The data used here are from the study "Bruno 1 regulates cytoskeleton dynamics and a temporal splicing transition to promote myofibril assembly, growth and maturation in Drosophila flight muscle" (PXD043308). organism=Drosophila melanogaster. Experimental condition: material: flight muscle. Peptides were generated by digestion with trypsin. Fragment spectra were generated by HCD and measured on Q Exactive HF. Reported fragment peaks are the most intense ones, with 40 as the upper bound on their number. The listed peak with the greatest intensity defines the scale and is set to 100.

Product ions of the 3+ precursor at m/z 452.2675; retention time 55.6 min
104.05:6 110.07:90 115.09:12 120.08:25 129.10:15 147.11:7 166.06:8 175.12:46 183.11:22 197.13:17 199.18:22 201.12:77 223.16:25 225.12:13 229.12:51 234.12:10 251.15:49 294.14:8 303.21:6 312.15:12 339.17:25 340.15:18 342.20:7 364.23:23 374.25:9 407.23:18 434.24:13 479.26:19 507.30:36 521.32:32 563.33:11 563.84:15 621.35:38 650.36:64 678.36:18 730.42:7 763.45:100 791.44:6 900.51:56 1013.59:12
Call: IDILHLEFAKR
How sure: 99%
Modifications: none
Calculated monoisotopic mass: 1353.7769 Da
Share of listed intensity explained: 75%
From protein: Alpha-actinin, sarcomeric (Actn, P18091)
Protein positions: 539-549
Precursor neutral mass: 1353.781 Da
Order not fixed by the main ion series: none
What each peak is:
ion	m/z
H immonium	110.07
F immonium	120.08
y1	175.12
a2	201.12
internal LH-CO	223.16
b2	229.12
internal LH	251.15
y2	303.21
b3	342.20
internal ILH	364.23
y3	374.25
internal DILH	479.26
y8 2+	507.30
y4	521.32
y9 2+	563.84
y10 2+	621.35
y5	650.36
y6	763.45
y7	900.51
y8	1013.59